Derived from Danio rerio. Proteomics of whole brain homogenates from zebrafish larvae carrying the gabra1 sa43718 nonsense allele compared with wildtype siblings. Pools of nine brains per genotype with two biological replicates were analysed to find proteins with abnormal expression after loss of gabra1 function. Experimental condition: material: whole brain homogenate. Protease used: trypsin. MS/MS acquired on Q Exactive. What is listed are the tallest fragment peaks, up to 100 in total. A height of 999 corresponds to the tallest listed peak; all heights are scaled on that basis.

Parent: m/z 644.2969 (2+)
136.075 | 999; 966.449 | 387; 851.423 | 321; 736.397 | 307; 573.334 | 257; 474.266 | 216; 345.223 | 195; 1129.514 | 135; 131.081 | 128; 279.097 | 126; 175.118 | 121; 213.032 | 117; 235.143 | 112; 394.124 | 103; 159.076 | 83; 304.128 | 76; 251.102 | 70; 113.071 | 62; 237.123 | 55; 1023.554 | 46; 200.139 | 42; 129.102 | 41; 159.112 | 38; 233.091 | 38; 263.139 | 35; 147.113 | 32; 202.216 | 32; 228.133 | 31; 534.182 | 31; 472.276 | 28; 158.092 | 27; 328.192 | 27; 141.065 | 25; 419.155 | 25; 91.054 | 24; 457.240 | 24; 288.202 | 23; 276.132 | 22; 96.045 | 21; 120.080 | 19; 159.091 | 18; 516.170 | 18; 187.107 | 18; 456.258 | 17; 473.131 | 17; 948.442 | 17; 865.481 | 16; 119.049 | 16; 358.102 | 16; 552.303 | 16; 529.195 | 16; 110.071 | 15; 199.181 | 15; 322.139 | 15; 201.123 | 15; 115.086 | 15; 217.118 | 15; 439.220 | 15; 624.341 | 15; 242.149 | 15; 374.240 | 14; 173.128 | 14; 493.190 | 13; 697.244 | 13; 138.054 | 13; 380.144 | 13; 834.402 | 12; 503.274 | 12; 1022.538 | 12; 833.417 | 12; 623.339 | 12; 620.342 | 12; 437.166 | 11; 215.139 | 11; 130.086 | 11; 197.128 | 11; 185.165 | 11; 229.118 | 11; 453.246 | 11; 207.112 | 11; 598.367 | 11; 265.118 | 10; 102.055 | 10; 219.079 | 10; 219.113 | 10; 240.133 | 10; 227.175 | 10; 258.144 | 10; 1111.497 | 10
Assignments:
y1 +R 175.118
y2 +L 288.202
y3 +G 345.223
y4 +E 474.266
y5 +V 573.334
y6 +Y 736.397
y7 +D 851.423
y8 +D 966.449
y9 +Y 1129.514
b2 +GT 159.076
b3 +Y 322.139
b4 +D 437.166
y1-17 158.092
y4-18 456.258
y4-17 457.240
y7-18 833.417
y7-17 834.402
y8-18 948.442
y9-18 1111.497
b2-18 141.065
b3-18 304.128
b4-18 419.155
b5-18 534.182
b6-18 697.244
a2 131.081
internal VE-28 201.123
internal VE 229.118
internal YV-28 235.143
internal TY-28 237.123
internal YD-28 251.102
internal YV 263.139
internal TY 265.118
internal YD 279.097
internal TYD 380.144
internal YDD 394.124
internal DDYV 493.190
imm(E) 102.055
imm(Y) 136.075
Best candidate: GTYDDYVEGLR
Confidence: 99%
Calculated mass: 1286.5779 Da
Error: +1.0 ppm
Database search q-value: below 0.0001
Species: Danio rerio